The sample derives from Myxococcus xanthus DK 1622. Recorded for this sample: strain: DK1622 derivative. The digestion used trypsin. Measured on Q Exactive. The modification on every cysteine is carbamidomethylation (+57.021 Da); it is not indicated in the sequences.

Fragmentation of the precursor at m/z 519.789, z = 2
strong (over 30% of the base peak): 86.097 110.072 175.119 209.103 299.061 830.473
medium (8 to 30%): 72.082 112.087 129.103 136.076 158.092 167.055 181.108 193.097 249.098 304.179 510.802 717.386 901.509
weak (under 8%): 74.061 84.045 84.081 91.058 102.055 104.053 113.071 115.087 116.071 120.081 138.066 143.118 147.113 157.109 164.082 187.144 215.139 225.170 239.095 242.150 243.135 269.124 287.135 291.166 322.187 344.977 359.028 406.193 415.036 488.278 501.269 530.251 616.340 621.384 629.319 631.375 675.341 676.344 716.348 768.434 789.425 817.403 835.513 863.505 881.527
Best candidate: HAITQALER (confidence 99%)
Mods: none | Molecular formula: C44H75N15O14 | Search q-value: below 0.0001 | Protein match: Sigma-54 dependent DNA-binding response regulator Nla19 (nla19, Q1DDD5) | Neutral mass: 1037.563 Da | Residues the ladder does not order: A6-E8
Peak labels: {"y1+": 175.12, "y4+": 488.28, "y5+": 616.34, "y6+": 717.39, "y7+": 830.47, "y8+": 901.51, "b2+": 209.10, "b3+": 322.19, "y1-H2O+": 157.11, "y1-NH3+": 158.09, "y2-NH3+": 287.14, "b3-H2O+": 304.18, "a2+": 181.11, "int. IT-CO": 187.14, "int. IT": 215.14, "int. LE": 243.14, "imm(T)": 74.06, "imm(E-H2O)": 84.05, "imm(L/I)": 86.10, "imm(E)": 102.06, "imm(H)": 110.07, "imm(R-NH3)": 112.09}